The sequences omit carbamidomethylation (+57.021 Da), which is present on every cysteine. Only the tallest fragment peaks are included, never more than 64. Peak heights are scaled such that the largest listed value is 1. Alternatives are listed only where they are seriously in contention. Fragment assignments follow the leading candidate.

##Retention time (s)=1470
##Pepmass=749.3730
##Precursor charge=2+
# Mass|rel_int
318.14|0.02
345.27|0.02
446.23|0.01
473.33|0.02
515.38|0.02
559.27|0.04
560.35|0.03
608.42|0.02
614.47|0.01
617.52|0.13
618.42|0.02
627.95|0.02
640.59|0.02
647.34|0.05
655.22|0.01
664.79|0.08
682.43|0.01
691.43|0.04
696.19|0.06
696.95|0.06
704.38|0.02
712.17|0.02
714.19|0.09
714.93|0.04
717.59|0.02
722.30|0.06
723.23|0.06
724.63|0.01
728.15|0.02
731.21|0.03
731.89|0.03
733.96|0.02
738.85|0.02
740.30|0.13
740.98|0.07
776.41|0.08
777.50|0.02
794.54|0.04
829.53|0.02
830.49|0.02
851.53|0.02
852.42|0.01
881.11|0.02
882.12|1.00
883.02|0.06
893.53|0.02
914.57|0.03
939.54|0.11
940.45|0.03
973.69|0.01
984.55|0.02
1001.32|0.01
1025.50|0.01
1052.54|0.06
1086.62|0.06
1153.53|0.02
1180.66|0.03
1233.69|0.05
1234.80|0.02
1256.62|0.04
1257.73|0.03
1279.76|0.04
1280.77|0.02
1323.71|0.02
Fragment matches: 345.27 [y3], 473.33 [y4], 560.35 [y5], 647.34 [y6], 776.41 [y7], 939.54 [y8], 1052.54 [y9], 1180.66 [y10], 1279.76 [y11], 714.19 [y12²⁺], 559.27 [b5], 722.30 [b6], 851.53 [b7], 1025.50 [b9], 1153.53 [b10], 704.38 [b6-H2O], 740.30 [parent-H2O²⁺], 777.50 [y7 M+1], 852.42 [b7 M+1], 940.45 [y8 M+1], 1280.77 [y11 M+1]
Peptide call: AM(ox)VQLYESSQGLR
Conf.: 99%
Modifications: oxidation on M2 | Molecular formula: C63H104N18O22S | Monoisotopic mass: 1496.7293 Da | Mass error: +1.4 ppm | Cleavages seen: 10 of 12 | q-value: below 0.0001 | Precursor neutral mass: 1496.731 Da | Order taken from the database: G11-R13

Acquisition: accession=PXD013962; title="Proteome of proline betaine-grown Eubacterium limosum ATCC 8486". Biological source: Eubacterium limosum. Experimental condition: strain: ATCC 8486; material: cells; medium: defined medium with 50 mM proline betaine; treatment: growth substrate proline betaine. Protease for the digest: trypsin. Measurements were performed with Orbitrap Fusion as the instrument. Fragment tolerance: 0.5 m/z.